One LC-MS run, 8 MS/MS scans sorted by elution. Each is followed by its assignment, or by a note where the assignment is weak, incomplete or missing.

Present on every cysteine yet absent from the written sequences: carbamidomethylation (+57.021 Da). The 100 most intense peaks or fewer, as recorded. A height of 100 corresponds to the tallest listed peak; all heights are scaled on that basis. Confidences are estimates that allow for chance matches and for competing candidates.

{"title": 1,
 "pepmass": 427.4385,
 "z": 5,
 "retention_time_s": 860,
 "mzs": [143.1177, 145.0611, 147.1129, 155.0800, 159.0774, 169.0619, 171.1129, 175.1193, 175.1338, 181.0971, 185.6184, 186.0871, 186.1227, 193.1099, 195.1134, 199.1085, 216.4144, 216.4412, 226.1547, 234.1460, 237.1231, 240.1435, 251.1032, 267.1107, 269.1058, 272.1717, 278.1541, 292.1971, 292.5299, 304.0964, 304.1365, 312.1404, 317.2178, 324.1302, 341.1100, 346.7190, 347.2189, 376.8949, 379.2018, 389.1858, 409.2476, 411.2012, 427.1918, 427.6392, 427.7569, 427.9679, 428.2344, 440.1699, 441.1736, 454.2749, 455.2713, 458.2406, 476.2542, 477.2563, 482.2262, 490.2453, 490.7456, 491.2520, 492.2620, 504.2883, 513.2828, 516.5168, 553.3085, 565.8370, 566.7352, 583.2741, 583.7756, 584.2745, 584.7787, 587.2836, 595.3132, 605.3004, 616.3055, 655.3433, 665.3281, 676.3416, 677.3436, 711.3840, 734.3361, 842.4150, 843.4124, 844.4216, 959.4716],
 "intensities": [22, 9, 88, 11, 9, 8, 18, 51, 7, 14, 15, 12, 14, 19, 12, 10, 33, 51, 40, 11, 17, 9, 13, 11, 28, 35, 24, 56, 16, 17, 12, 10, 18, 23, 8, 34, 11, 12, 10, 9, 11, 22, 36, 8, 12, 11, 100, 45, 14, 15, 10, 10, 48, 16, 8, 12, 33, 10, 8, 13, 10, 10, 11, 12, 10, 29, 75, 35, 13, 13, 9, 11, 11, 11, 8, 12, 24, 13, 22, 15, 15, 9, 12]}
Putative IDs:
1. RGRPPKPLGGGTPKEEPTMK (99%)
Ion assignments:
147.1129	y1
181.0971	y3-18^2+
185.6184	b3^2+
234.1460	b4^2+
278.1541	y2
346.7190	b6^2+
347.2189	b6^2+ isotope
379.2018	y3
411.2012	y12^3+
458.2406	y4-18
476.2542	y4
477.2563	y4 isotope
553.3085	b16^3+
587.2836	y5-18
605.3004	y5
616.3055	y12^2+
734.3361	y6
Likely co-fragmented peptide: IGEHMQEHGIK [z=3] - b2 171.1129, y3 317.2178, y4 454.2749, y6 711.3840, y7 842.4150

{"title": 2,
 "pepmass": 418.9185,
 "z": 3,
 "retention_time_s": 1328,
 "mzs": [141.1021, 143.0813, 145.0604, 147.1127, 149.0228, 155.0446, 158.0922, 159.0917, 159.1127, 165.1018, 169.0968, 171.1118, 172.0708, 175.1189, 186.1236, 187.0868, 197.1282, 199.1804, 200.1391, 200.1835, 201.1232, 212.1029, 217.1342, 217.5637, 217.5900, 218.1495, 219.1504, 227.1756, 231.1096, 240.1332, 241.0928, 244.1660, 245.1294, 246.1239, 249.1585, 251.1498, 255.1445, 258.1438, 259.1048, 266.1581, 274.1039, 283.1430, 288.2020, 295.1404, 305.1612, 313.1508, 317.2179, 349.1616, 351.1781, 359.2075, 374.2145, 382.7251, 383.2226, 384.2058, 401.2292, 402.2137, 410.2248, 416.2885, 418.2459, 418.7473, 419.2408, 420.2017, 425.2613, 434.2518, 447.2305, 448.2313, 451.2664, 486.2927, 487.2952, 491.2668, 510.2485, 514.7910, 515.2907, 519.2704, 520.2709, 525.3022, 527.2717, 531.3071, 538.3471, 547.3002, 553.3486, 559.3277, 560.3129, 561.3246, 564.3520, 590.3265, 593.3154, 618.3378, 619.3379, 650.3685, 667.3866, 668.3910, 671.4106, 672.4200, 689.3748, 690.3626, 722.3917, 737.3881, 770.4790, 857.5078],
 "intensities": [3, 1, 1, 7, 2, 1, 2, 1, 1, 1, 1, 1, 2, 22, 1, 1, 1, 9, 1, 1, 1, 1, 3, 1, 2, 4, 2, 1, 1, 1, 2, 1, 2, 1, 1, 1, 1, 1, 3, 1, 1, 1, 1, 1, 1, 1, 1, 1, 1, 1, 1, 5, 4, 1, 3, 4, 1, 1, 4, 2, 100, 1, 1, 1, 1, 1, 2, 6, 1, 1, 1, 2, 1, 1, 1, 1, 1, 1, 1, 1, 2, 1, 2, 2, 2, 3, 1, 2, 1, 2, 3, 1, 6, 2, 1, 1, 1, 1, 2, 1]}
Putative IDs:
1. LIGNSVGKPLEK (99%)
Ion assignments:
147.1127	y1
199.1804	a2
200.1835	a2 isotope
227.1756	b2
241.0928	internal-GNS-18
258.1438	y2-18
259.1048	internal-GNS
486.2927	y4
487.2952	y4 isotope
514.7910	y10^2+
515.2907	y10^2+ isotope
671.4106	y6
672.4200	y6 isotope
770.4790	y7
857.5078	y8

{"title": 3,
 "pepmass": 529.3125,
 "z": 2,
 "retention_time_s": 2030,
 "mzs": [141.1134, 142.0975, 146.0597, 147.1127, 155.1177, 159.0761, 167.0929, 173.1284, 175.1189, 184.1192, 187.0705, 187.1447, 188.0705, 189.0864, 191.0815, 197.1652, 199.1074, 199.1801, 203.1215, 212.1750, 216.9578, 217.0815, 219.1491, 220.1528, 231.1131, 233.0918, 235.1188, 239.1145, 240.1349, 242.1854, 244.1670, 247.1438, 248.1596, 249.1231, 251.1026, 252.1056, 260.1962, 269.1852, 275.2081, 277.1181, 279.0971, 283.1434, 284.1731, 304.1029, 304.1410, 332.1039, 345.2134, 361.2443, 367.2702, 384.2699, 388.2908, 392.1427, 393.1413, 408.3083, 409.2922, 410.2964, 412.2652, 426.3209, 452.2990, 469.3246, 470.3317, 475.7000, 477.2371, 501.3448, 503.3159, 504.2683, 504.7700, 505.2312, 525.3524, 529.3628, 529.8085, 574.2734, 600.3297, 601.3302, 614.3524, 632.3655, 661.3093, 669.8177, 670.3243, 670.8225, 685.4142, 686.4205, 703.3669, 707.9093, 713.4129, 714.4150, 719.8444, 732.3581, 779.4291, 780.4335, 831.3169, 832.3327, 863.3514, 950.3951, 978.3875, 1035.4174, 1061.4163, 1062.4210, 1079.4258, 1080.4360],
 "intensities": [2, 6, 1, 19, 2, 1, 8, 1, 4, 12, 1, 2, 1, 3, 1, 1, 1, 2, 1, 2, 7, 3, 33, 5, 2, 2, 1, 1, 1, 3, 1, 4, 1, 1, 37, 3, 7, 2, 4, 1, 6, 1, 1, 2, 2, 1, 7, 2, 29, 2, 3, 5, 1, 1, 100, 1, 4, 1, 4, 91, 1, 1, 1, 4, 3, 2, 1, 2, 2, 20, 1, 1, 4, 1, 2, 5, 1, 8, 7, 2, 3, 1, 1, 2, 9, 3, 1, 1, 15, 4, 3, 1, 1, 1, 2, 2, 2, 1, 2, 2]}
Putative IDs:
1. RGLCIIPTK (90%)
Ion assignments:
147.1127	y1
235.1188	b4-18^2+
248.1596	y2
345.2134	y3
600.3297	b5
601.3302	b5 isotope
685.4142	a6
686.4205	a6 isotope
713.4129	b6
714.4150	b6 isotope

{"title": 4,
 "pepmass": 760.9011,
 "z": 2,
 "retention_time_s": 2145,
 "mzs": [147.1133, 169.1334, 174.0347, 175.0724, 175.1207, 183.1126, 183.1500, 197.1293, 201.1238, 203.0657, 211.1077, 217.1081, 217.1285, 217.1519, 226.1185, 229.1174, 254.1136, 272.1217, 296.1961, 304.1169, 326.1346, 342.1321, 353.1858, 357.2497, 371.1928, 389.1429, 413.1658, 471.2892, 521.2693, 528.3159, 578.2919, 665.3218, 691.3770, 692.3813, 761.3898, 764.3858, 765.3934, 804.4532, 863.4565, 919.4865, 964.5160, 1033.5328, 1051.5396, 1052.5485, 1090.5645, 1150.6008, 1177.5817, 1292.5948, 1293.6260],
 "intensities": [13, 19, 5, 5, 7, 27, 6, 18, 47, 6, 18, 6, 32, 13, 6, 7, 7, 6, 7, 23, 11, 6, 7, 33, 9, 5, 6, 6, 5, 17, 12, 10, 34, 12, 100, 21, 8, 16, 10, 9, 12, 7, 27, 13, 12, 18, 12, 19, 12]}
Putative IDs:
1. SSPVVSTVVSGASSTR (99%)
Ion assignments:
175.0724	b2
175.1207	y1
254.1136	b3-18
272.1217	b3
296.1961	internal-PVV
353.1858	b4-18
371.1928	b4
521.2693	y5
578.2919	y6
665.3218	y7
764.3858	y8
765.3934	y8 isotope
863.4565	y9
964.5160	y10
1033.5328	y11-18
1051.5396	y11
1052.5485	y11 isotope
1150.6008	y12
Likely co-fragmented peptide: EVDSGNDIYGNPIK [z=2] - y1 147.1133, b2 229.1174, y3 357.2497, y5 528.3159, y6 691.3770, y8 919.4865, y11 1177.5817

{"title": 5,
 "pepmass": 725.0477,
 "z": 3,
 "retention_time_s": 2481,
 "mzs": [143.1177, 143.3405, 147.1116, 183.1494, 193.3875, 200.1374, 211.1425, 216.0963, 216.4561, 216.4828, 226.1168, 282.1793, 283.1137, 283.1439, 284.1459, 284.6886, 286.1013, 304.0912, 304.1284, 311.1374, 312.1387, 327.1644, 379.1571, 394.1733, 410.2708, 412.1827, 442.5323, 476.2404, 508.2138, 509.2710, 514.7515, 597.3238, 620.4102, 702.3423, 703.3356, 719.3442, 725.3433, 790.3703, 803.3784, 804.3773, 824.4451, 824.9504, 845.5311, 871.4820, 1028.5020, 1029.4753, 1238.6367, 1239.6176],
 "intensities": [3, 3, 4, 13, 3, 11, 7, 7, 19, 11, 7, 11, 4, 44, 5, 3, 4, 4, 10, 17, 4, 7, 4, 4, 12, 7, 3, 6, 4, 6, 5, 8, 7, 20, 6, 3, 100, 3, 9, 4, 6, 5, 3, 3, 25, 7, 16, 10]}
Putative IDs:
1. FYTNPIAKPIPQTPESAGNK (90%)
Ion assignments:
147.1116	y1
183.1494	internal-PI-28
200.1374	internal-AK
211.1425	internal-PI
216.0963	internal-TN
226.1168	internal-PQ
282.1793	internal-PIA
283.1439	a2
284.1459	a2 isotope
311.1374	b2
312.1387	b2 isotope
327.1644	internal-PQT
379.1571	internal-YTN
394.1733	b3-18
410.2708	internal-PIAK
412.1827	b3
476.2404	y5
508.2138	b4-18
514.7515	y10^2+
620.4102	internal-PIAKPI
702.3423	y7
719.3442	b6-17
790.3703	b7-17
803.3784	y8
804.3773	y8 isotope
824.4451	y16^2+
824.9504	y16^2+ isotope
1028.5020	y10
1238.6367	y12

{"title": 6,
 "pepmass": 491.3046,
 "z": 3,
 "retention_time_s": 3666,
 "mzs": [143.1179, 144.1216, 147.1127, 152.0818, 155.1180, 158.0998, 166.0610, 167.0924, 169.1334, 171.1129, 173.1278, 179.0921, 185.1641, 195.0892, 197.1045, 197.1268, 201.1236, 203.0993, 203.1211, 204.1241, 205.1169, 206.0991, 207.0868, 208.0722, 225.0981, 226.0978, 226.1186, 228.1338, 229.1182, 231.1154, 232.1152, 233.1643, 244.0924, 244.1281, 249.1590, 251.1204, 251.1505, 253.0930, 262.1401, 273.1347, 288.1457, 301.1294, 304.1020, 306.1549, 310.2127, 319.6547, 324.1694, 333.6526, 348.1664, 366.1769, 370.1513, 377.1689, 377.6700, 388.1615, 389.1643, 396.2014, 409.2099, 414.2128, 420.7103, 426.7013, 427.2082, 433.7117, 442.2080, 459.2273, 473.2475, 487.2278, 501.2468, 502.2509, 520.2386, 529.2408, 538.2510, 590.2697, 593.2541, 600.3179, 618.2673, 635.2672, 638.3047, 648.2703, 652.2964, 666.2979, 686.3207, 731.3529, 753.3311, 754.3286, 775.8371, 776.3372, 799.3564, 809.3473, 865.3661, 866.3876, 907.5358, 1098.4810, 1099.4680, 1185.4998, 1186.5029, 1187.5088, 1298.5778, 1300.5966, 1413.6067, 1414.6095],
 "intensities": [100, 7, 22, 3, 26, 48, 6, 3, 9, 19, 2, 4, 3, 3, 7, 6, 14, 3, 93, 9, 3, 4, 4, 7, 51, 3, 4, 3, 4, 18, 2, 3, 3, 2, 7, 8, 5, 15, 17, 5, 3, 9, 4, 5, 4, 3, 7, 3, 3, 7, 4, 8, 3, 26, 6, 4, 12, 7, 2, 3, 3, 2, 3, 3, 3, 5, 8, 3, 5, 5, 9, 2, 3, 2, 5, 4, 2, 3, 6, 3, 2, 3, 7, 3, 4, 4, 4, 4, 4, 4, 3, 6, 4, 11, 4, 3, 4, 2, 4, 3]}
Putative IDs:
1. GVPVLVGLLDHPKK (60%)
Ion assignments:
147.1127	y1
907.5358	y8

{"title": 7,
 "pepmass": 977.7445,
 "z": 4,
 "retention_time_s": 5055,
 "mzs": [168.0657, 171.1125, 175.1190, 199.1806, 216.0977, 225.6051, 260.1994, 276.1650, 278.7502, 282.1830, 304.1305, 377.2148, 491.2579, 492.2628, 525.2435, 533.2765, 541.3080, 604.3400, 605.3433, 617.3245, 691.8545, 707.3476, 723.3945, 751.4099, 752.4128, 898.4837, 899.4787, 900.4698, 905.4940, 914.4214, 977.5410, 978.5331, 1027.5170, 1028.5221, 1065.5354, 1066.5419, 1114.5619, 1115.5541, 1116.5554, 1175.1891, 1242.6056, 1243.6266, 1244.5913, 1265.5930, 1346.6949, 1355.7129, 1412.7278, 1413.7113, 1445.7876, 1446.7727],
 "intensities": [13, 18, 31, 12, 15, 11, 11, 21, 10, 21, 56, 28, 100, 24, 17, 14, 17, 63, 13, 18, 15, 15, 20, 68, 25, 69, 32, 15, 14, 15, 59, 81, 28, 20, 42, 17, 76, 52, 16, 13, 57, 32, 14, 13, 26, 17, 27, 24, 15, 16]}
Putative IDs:
1. VRVGEPGQAGNPALVSAYGAGLEGGSTGIQSEFFINTTR (90%)
Ion assignments:
171.1125	internal-GL
175.1190	y1
216.0977	internal-QS
276.1650	y2
282.1830	internal-PAL
377.2148	y3
491.2579	y4
492.2628	y4 isotope
525.2435	internal-PGQAGN
533.2765	b11^2+
541.3080	b5
604.3400	y5
605.3433	y5 isotope
617.3245	b13^2+
723.3945	b15^2+
751.4099	y6
752.4128	y6 isotope
898.4837	y7
1027.5170	y8
1028.5221	y8 isotope
1065.5354	b11
1066.5419	b11 isotope
1114.5619	y9
1242.6056	y10
1346.6949	b14
1355.7129	y11
1412.7278	y12
1413.7113	y28-17^2+
1445.7876	b15

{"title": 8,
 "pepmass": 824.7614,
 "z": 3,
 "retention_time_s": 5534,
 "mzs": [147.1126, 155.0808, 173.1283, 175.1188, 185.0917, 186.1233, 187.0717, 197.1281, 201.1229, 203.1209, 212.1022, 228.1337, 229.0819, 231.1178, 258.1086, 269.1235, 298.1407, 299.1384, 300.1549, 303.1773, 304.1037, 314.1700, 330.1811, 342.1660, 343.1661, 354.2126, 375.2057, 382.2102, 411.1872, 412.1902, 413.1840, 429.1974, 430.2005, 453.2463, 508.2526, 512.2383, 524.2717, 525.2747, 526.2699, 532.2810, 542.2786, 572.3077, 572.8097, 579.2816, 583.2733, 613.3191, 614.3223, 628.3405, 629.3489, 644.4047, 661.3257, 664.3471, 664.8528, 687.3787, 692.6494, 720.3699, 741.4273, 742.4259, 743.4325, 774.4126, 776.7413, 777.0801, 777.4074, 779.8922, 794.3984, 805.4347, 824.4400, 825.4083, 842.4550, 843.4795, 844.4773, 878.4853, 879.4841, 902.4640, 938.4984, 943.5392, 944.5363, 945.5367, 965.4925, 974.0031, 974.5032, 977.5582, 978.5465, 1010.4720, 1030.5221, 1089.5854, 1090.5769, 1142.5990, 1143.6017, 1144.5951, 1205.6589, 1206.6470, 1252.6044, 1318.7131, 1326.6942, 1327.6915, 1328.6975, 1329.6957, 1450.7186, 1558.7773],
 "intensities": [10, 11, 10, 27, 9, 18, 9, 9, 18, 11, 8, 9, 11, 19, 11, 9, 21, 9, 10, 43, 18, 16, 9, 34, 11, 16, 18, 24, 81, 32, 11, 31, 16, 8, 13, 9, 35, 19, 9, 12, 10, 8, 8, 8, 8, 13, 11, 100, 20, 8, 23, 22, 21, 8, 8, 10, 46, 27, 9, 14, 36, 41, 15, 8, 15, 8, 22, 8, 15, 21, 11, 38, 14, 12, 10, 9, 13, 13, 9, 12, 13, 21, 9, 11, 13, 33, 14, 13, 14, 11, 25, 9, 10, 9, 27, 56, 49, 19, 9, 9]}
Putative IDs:
1. GSPGGGLAEEGELIEVVHLPLDGAR (90%)
Ion assignments:
175.1188	y1
212.1022	internal-PGG
228.1337	internal-GGL
269.1235	internal-PGGG
299.1384	b4
300.1549	internal-GEL
303.1773	y3
314.1700	internal-LAE
382.2102	internal-PGGGL
413.1840	b6
429.1974	internal-EGEL
430.2005	internal-EGEL isotope
453.2463	internal-PGGGLA
508.2526	b7-18
526.2699	b7
579.2816	b8-18
628.3405	y6
629.3489	y6 isotope
741.4273	y7
742.4259	y7 isotope
743.4325	y7 2nd isotope
776.7413	y23^3+
777.0801	y23^3+ isotope
777.4074	y23^3+ 2nd isotope
878.4853	y8
879.4841	y8 isotope
938.4984	y17^2+
965.4925	y18-17^2+
974.0031	y18^2+
974.5032	y18^2+ isotope
977.5582	y9
1205.6589	y11

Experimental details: The sample originates from Bos taurus. The study asks how an enhanced plane of nutrition in early life affects the anterior pituitary proteome of heifer calves. Calves were fed a high or moderate plane of nutrition from 3 to 21 weeks of age. Anterior pituitary tissue was then harvested for label-free proteomics. Experimental condition: material: anterior pituitary; time: 21 weeks of age. Proteins were subjected to digestion with trypsin. Run on Q Exactive HF, fragmented with HCD.